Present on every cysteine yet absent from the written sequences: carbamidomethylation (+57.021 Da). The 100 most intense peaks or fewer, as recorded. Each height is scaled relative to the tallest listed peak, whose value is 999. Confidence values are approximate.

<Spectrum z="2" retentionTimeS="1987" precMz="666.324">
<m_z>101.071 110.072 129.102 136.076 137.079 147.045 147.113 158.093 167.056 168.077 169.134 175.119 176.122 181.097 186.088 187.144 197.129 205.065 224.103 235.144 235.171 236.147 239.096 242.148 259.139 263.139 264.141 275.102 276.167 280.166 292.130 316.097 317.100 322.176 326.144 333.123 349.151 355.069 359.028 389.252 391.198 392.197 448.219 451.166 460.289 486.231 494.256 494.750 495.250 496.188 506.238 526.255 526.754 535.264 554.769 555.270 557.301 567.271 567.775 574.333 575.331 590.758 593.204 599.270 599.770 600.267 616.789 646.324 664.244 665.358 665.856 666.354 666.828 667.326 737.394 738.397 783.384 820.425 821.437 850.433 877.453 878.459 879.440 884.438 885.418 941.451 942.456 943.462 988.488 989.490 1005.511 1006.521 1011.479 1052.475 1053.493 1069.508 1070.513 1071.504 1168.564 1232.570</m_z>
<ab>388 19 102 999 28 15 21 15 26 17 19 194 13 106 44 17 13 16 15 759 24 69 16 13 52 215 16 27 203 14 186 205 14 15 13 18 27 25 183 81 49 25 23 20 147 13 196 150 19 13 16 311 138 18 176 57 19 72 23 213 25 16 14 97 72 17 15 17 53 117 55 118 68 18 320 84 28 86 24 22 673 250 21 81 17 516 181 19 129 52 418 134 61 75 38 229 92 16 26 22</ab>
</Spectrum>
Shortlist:
* VYQGM(ox)YNAITR - near certain, 99%
Elemental formula: C58H90N16O18S
Calculated mass: 1330.6340 Da
Species: Homo sapiens
Measured neutral mass: 1330.633 Da
What each peak is: 101.071: Q immonium; 136.076: Y immonium; 137.079: Y immonium iso1; 158.093: y1-17; 175.119: y1; 176.122: y1 iso1; 186.088: internal-QG; 205.065: internal-GM(ox); 235.144: a2; 236.147: a2 iso1; 259.139: y2-17; 263.139: b2; 264.141: b2 iso1; 276.167: y2; 292.130: internal-YQ; 333.123: internal-QGM(ox); 349.151: internal-YQG; 389.252: y3; 391.198: b3; 448.219: b4; 460.289: y4; 496.188: internal-YQGM(ox); 526.255: y9-18^2; 526.754: y9-18^2 iso1; 535.264: y9^2; 557.301: y5-17; 574.333: y5; 575.331: y5 iso1; 616.789: y10^2; 737.394: y6; 738.397: y6 iso1; 877.453: y8-64; 878.459: y8-64 iso1; 884.438: y7; 941.451: y8; 942.456: y8 iso1; 943.462: y8 iso2; 1005.511: y9-64; 1006.521: y9-64 iso1; 1052.475: y9-17; 1069.508: y9; 1070.513: y9 iso1; 1232.570: y10

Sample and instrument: The sample analysed here came from Homo sapiens. Recorded for this sample: material: liver tissue; method: LC-MS/MS, Q Exactive HF. The fragmentation method was HCD.